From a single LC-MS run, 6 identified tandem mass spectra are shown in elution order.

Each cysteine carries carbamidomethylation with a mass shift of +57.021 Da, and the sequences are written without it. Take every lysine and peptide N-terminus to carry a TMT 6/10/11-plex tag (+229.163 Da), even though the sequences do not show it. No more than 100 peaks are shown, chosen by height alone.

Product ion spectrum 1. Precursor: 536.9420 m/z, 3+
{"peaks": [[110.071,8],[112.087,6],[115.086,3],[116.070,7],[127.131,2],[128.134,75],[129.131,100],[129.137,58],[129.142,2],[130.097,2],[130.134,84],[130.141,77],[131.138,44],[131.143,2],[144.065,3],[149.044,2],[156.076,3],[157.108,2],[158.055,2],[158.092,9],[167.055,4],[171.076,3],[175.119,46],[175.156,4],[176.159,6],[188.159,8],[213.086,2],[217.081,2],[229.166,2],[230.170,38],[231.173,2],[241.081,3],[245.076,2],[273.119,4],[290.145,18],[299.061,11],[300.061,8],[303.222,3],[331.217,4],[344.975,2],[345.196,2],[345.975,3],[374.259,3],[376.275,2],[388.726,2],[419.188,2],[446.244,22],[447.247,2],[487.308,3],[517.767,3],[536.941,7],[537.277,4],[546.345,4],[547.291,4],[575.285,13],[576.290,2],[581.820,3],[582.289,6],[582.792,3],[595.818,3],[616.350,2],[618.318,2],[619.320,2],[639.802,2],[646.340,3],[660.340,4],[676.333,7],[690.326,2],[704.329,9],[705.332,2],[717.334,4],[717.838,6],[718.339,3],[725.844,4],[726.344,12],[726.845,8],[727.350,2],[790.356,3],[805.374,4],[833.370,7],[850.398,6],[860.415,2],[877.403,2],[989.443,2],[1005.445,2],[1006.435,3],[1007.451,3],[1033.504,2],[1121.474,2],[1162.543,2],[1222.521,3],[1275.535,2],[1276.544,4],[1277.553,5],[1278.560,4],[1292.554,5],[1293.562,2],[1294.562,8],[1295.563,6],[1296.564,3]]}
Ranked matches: {"TDEEEKEDR": "99%"}
Bonds covered: 8 of 8
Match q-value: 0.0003
Assigned peaks:
129.131	reporter ion
130.134	reporter ion
130.141	reporter ion
128.134	reporter ion
129.137	reporter ion
175.119	y1
131.138	reporter ion
230.170	tag ion
446.244	b2
290.145	y2
575.285	b3
704.329	b4
158.092	y1-NH3
833.370	b5
536.941	precursor+++
676.333	a4
112.087	R-NH3 immonium
582.289	y7++
537.277	precursor+++ isotope
331.217	b1
547.291	a3
805.374	a5
273.119	y2-NH3
660.340	b7++
595.818	b6++
303.222	a1
517.767	y6++
582.792	y7++ isotope
447.247	b2 isotope
419.188	y3
231.173	tag ion isotope
129.142	reporter ion
388.726	y4++
131.143	reporter ion
127.131	reporter ion
157.108	y1-H2O
616.350	EEK internal
576.290	b3 isotope
639.802	y8++
705.332	b4 isotope

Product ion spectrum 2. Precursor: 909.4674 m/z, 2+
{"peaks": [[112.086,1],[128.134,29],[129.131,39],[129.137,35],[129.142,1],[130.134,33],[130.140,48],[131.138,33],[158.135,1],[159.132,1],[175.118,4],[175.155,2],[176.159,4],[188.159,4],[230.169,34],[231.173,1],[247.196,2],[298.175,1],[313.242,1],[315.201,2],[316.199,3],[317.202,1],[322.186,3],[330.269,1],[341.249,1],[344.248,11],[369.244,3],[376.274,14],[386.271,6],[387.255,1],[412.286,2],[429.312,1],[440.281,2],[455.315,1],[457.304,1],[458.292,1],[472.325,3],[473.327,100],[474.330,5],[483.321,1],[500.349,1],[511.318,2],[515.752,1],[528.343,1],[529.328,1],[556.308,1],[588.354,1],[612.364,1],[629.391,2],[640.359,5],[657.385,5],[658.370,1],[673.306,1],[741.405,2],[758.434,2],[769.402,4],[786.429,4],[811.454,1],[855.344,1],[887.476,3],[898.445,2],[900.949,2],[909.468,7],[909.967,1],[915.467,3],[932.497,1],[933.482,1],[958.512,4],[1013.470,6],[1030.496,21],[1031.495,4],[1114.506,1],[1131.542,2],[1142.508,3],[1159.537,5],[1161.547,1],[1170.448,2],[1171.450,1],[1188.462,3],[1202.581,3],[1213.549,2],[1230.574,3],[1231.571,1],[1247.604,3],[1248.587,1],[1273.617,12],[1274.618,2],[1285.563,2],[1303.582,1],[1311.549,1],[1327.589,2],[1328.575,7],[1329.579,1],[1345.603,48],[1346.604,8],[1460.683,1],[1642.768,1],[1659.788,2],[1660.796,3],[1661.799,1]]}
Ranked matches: {"RAAEEEDEADPK": "99%"}
Bonds covered: 11 of 11
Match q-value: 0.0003
Species: Homo sapiens
Assigned peaks:
473.327	y2
130.140	reporter ion
1345.603	b10
129.131	reporter ion
129.137	reporter ion
230.169	tag ion
131.138	reporter ion
130.134	reporter ion
128.134	reporter ion
1030.496	b7
376.274	y1
1346.604	b10 isotope
1328.575	b10-NH3
909.468	precursor++
1013.470	b7-NH3
386.271	b1
474.330	y2 isotope
640.359	b4-NH3
1159.537	b8
657.385	b4
786.429	b5
1031.495	b7 isotope
769.402	b5-NH3
1142.508	b8-NH3
915.467	b6
1230.574	b9
887.476	a6
1202.581	a9
758.434	a5
511.318	b3-NH3
440.281	b2-NH3
1131.542	a8
898.445	b6-NH3
1213.549	b9-NH3
629.391	a4
1327.589	b10-H2O
900.949	precursor-NH3++
129.142	reporter ion
673.306	b10++
112.086	R-NH3 immonium
500.349	a3
1231.571	b9 isotope
429.312	a2
528.343	b3
455.315	y2-H2O
515.752	b7++
231.173	tag ion isotope
1329.579	b10-NH3 isotope
457.304	b2
1161.547	y8
588.354	y3
909.967	precursor++ isotope

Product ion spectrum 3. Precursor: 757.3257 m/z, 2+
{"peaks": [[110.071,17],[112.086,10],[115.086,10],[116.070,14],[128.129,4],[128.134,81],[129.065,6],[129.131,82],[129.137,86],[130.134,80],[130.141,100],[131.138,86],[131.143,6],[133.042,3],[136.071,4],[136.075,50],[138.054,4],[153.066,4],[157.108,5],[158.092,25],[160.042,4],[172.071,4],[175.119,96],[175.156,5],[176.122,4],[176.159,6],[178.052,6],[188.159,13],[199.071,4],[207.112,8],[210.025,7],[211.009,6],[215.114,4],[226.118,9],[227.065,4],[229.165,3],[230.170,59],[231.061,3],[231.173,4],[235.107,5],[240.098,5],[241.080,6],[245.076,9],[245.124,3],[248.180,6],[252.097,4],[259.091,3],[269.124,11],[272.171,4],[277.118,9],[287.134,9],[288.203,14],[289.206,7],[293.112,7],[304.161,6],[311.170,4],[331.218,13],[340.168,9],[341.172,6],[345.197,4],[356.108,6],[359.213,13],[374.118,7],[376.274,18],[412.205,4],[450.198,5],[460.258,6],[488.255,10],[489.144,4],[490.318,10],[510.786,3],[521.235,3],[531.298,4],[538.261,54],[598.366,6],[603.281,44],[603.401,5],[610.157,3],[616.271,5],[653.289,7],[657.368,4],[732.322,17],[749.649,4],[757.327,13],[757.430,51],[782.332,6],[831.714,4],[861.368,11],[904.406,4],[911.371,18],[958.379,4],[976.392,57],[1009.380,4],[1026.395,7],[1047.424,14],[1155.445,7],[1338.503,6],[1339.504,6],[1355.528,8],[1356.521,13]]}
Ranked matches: {"EEDEEDAYER": "99%"}
Bonds covered: 9 of 9
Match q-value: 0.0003
Species: Homo sapiens
Assigned peaks:
130.141	reporter ion
175.119	y1
131.138	reporter ion
129.137	reporter ion
129.131	reporter ion
128.134	reporter ion
130.134	reporter ion
230.170	tag ion
976.392	b6
538.261	y4
136.075	Y immonium
603.281	b3
158.092	y1-NH3
911.371	y7
732.322	b4
1047.424	b7
359.213	b1
757.327	precursor++
331.218	a1
861.368	b5
112.086	R-NH3 immonium
488.255	b2
287.134	y2-NH3
245.076	ED internal
207.112	AY-CO internal
653.289	y5
374.118	EDE internal
293.112	YE internal
1155.445	y9
1026.395	y8
356.108	EDE-H2O internal
460.258	a2
241.080	EE-H2O internal
782.332	y6
131.143	reporter ion
304.161	y2
450.198	y3-NH3
235.107	AY internal
157.108	y1-H2O
958.379	b6-H2O
227.065	ED-H2O internal
489.144	DEED internal
128.129	reporter ion
176.122	y1 isotope
231.173	tag ion isotope
1009.380	y8-NH3
521.235	y4-NH3
259.091	EE internal

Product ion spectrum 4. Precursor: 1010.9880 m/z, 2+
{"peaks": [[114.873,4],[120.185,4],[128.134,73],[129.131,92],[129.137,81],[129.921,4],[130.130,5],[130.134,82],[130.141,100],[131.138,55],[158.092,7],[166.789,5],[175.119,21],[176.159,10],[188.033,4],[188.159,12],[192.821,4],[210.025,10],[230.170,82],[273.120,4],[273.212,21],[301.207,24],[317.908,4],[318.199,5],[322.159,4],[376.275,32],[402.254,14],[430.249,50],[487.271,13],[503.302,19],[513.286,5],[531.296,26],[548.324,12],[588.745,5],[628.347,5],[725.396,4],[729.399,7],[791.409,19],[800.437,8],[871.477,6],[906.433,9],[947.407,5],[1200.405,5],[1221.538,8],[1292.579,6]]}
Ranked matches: {"AETPTAAEDDNEGDK": "99%"}
Bonds covered: 11 of 14
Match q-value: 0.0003
Species: Homo sapiens
Assigned peaks:
130.141	reporter ion
129.131	reporter ion
230.170	tag ion
130.134	reporter ion
129.137	reporter ion
128.134	reporter ion
131.138	reporter ion
430.249	b2
376.275	y1
531.296	b3
301.207	b1
273.212	a1
503.302	a3
791.409	y5
402.254	a2
548.324	y3
906.433	y6
1221.538	y9
800.437	b6
729.399	b5
1292.579	y10
871.477	b7
513.286	b3-H2O
130.130	reporter ion
628.347	b4

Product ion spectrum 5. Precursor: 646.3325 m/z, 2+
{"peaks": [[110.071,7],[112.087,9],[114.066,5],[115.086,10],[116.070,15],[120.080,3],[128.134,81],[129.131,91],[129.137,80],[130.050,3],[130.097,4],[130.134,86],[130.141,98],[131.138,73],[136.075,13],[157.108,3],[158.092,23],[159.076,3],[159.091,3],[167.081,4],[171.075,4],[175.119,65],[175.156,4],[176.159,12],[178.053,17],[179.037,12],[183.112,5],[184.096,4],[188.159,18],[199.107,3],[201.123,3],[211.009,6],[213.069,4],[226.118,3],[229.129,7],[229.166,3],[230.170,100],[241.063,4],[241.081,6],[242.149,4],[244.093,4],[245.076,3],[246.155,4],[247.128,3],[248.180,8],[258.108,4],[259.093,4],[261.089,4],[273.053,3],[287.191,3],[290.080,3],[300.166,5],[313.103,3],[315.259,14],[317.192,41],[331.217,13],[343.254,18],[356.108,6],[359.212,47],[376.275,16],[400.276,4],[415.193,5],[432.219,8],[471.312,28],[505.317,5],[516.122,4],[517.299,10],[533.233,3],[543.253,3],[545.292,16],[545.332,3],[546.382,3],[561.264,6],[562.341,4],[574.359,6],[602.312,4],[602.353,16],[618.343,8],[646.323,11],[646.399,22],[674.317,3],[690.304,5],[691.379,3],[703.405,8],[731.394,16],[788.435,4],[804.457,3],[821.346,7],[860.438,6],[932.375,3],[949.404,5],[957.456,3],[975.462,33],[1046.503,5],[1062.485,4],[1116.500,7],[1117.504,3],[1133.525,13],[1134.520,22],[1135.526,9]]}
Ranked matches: {"LQMEEDAAR": "99%"}
Bonds covered: 8 of 8
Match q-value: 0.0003
Species: Homo sapiens
Assigned peaks:
230.170	tag ion
130.141	reporter ion
129.131	reporter ion
130.134	reporter ion
128.134	reporter ion
129.137	reporter ion
131.138	reporter ion
175.119	y1
317.192	y3
975.462	b6
471.312	b2
158.092	y1-NH3
343.254	b1
731.394	b4
602.353	b3
315.259	a1
112.087	R-NH3 immonium
432.219	y4
703.405	a4
229.129	y2-NH3
821.346	y7
860.438	b5
561.264	y5
574.359	a3
949.404	y8
1046.503	b7
300.166	y3-NH3
690.304	y6
415.193	y4-NH3
258.108	DAA internal
246.155	y2
932.375	y8-NH3
157.108	y1-H2O
957.456	b6-H2O
543.253	y5-H2O

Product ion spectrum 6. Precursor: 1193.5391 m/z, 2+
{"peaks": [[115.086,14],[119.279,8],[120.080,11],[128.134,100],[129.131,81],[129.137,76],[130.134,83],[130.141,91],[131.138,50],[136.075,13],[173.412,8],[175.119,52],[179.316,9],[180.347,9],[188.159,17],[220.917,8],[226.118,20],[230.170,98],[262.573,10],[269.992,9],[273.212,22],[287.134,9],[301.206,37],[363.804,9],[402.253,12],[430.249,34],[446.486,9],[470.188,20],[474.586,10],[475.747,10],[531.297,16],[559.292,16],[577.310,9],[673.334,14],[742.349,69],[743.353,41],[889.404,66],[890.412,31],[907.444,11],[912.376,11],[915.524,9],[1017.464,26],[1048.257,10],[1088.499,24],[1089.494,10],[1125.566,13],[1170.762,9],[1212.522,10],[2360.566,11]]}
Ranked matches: {"AEENTDQASPQEDYAGFER": "99%"}
Bonds covered: 9 of 18
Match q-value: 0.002
Species: Homo sapiens
Assigned peaks:
128.134	reporter ion
230.170	tag ion
130.141	reporter ion
130.134	reporter ion
129.131	reporter ion
129.137	reporter ion
742.349	y6
889.404	b6
175.119	y1
131.138	reporter ion
743.353	y6 isotope
301.206	b1
430.249	b2
890.412	b6 isotope
1017.464	b7
1088.499	b8
273.212	a1
226.118	PQ internal
470.188	PQED internal
531.297	a3
559.292	b3
673.334	b4
136.075	Y immonium
402.253	a2
120.080	F immonium
1089.494	b8 isotope
287.134	y2-NH3

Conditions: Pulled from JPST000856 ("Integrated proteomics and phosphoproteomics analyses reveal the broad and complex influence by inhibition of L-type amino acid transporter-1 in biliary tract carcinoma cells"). Species: Homo sapiens. Protease used: trypsin. MS instrument: Q Exactive.